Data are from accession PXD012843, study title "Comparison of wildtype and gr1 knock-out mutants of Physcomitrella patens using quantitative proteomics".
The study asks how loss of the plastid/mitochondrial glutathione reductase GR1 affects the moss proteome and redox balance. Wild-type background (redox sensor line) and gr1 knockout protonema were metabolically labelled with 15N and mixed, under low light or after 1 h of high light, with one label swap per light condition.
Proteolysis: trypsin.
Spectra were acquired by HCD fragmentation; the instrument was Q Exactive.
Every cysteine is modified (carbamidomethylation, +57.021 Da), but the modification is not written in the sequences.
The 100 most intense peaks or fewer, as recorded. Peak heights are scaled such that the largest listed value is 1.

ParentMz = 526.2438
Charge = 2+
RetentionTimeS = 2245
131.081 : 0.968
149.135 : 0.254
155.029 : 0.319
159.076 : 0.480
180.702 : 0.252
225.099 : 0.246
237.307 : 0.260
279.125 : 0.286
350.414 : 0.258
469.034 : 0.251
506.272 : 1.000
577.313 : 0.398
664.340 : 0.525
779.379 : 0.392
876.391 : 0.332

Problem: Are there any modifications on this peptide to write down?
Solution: No modifications to list.

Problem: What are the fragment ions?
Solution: 506.272 is y4, 577.313 is y5 +A, 664.340 is y6 +S, 779.379 is y7 +D, 159.076 is b2 +SA, 876.391 is y8-NH3, 131.081 is a2

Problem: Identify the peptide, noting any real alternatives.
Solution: SANDSAPYAR
Reliability: 0.99

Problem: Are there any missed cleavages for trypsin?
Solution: No missed sites.